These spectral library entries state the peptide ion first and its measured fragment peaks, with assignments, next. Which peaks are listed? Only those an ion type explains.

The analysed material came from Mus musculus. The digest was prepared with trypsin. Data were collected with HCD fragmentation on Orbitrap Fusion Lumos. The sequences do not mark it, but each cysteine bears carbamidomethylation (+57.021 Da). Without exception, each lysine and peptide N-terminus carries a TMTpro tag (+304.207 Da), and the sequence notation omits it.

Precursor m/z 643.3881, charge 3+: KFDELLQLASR
[
120.081, 71 <F immonium>
175.119, 52 <y1>
305.215, 100 <tag ion>
369.262, 15 <b1 2+>
446.270, 16 <y4>
500.312, 40 <b3 2+>
564.831, 36 <b4 2+>
621.374, 41 <b5 2+>
637.386, 22 <p-H2O 3+>
677.913, 36 <b6 2+>
741.951, 37 <b7 2+>
800.501, 25 <y7>
929.543, 68 <y8>
1044.564, 22 <y9>
1191.637, 23 <y10>
1192.639, 24 <y10 isotope>
]
Confidence in the match: 0.99

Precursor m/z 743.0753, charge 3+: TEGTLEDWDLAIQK
[
159.092, 68 <W immonium>
229.119, 5 <internal DL>
242.149, 5 <internal IQ>
243.134, 5 <internal LE>
245.077, 7 <internal ED>
274.119, 12 <internal DW-CO>
281.680, 6 <y2-NH3 2+>
302.114, 33 <internal DW>
305.215, 9 <tag ion>
358.162, 8 <internal LED>
406.262, 11 <b1>
417.140, 22 <internal DWD>
451.320, 92 <y1>
535.305, 11 <b2>
546.183, 9 <internal EDWD>
561.366, 11 <y2-H2O>
562.352, 36 <y2-NH3>
579.379, 84 <y2>
592.328, 8 <b3>
675.363, 16 <b4-H2O>
692.463, 45 <y3>
693.374, 56 <b4>
763.500, 25 <y4>
788.447, 7 <b5-H2O>
806.459, 50 <b5>
876.583, 6 <y5>
935.502, 50 <b6>
1032.516, 9 <b7-H2O>
1050.528, 100 <b7>
1351.636, 43 <b9>
1464.707, 5 <b10>
]
Confidence in the match: 0.99

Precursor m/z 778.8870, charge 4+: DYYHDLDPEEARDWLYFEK
[
110.071, 55 <H immonium>
120.081, 14 <F immonium>
136.076, 31 <Y immonium>
159.091, 6 <W immonium>
253.093, 15 <internal HD>
305.214, 21 <tag ion>
420.242, 26 <b1>
442.218, 18 <b4 2+>
451.320, 33 <y1>
481.202, 10 <internal HDLD>
499.731, 79 <b5 2+>
556.274, 7 <b6 2+>
562.352, 6 <y2-H2O>
580.362, 15 <y2>
583.306, 35 <b2>
613.786, 37 <b7 2+>
698.310, 9 <internal PEEARD>
718.374, 20 <a3>
727.431, 16 <y3>
746.369, 74 <b3>
766.415, 11 <y9 2+>
890.494, 11 <y4>
943.985, 100 <y12 2+>
962.439, 6 <b13 2+>
1001.498, 13 <y13 2+>
1055.479, 6 <b14 2+>
1058.037, 10 <y14 2+>
1112.018, 7 <b15 2+>
1115.555, 13 <y15 2+>
1189.655, 6 <y6>
1226.568, 8 <b7>
]
Confidence in the match: 0.99

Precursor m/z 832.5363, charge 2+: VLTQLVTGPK
[
230.113, 6 <internal TQ>
305.215, 46 <tag ion>
343.198, 7 <internal LTQ>
376.288, 43 <a1>
404.284, 100 <b1>
451.321, 31 <y1>
456.281, 6 <internal LTQL>
517.368, 58 <b2>
548.374, 62 <y2>
600.405, 9 <b3-H2O>
605.395, 72 <y3>
618.415, 26 <b3>
706.443, 80 <y4>
718.482, 9 <a4>
728.462, 14 <b4-H2O>
746.475, 70 <b4>
805.511, 40 <y5>
859.559, 87 <b5>
918.598, 20 <y6>
958.628, 52 <b6>
1059.671, 22 <b7>
1098.685, 9 <b8-H2O>
1116.699, 13 <b8>
1147.702, 10 <y8>
1260.783, 9 <y9>
]
Confidence in the match: 0.99